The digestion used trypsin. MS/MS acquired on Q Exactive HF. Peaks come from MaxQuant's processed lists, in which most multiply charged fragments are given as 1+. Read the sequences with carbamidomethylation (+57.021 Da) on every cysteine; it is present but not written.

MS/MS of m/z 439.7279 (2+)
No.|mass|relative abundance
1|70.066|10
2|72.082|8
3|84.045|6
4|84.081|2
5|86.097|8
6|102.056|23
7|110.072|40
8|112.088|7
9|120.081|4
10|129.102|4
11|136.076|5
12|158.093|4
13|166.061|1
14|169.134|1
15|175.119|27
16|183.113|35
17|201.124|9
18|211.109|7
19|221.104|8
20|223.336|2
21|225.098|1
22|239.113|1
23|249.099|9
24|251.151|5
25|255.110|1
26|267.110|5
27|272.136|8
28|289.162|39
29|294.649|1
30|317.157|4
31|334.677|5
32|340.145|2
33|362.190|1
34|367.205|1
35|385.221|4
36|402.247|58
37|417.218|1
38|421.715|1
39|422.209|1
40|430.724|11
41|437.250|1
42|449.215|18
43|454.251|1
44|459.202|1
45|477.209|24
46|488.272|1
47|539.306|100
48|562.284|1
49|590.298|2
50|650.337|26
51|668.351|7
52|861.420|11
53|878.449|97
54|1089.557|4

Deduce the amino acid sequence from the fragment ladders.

The precursor sits at m/z 439.7279 with charge 2+, so the neutral mass is 877.441 Da.

Stepping through the y ions from the C-terminus, beginning from water plus a proton (19.018):
y1 175.119: +156.101 = R
y2 289.162: +114.043 = N
y3 402.247: +113.085 = L/I
y4 539.306: +137.059 = H
y5 668.351: +129.045 = E
Taking the last y ion from MH+ leaves 210.10 = a gap that this step does not resolve

b series, read from the N-terminus, starting from a proton (1.007):
b? 211.109: +210.102 = a gap that this step does not resolve
b? 340.145: +129.036 = E
b? 477.209: +137.064 = H
b? 590.298: +113.089 = L/I
From the end of the b ladder to the whole peptide (MH+, less water): 270.14 = possibly N + R (order not shown)

These steps get as far as <gap 210.102>EHLNR, leaving the gaps open. L is written for L/I.

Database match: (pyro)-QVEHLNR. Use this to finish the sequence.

210.102: (pyro)-QV, 210.100 by calculation
Calculated mass 877.441 Da; observed 877.441 Da.

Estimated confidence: 0.99
Fragment annotation:
- y(4), 539.306
- parent, 878.449
- y(3), 402.247
- immonium H, 110.072
- y(2), 289.162
- a(2), 183.113
- y(1), 175.119
- y(5)-H2O, 650.337
- b(4), 477.209
- immonium E, 102.056
- a(4), 449.215
- parent-H2O++, 430.724
- internal-EH-H2O, 249.099
- y(2)-NH3, 272.136
- immonium V, 72.082
- immonium L/I, 86.097
- b(2), 211.109
- immonium R-NH3, 112.088
- y(5), 668.351
- a(1), 84.045
- y(5)++, 334.677
- internal-EH, 267.110
- internal-HL, 251.151
- y(1)-NH3, 158.093
- y(3)-NH3, 385.221
- b(3), 340.145
- b(5), 590.298
- internal-EH-CO, 239.113
- b(4)-H2O, 459.202